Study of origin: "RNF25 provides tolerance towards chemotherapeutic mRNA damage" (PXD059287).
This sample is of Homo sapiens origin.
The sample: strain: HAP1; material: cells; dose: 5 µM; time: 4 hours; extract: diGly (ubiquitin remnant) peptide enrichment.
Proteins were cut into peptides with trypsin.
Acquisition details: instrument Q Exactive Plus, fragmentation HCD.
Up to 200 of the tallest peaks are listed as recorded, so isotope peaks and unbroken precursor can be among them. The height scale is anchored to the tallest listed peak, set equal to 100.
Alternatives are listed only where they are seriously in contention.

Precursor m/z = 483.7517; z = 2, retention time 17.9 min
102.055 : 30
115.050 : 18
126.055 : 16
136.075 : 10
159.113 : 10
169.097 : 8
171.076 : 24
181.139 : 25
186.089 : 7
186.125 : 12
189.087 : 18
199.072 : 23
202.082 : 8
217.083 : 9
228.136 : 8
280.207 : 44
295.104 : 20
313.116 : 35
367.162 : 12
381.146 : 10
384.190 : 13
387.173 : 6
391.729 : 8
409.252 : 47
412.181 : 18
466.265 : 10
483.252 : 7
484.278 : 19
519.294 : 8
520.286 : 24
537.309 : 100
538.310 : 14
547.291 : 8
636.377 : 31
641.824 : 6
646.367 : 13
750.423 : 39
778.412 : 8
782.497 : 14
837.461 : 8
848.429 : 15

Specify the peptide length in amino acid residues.
It has 8 residues.

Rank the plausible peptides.
ESNVQEVR[Label:13C(6)] (confidence 99%)

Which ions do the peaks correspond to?
102.055 a1
181.139 y1
189.087 a2
199.072 b2-H2O
202.082 int SN
217.083 b2
228.136 int VQ
280.207 y2
313.116 b3-H2O
409.252 y3
412.181 b4-H2O
519.294 y4-H2O
520.286 y4-NH3
537.309 y4
538.310 y4 13C
636.377 y5
750.423 y6
837.461 y7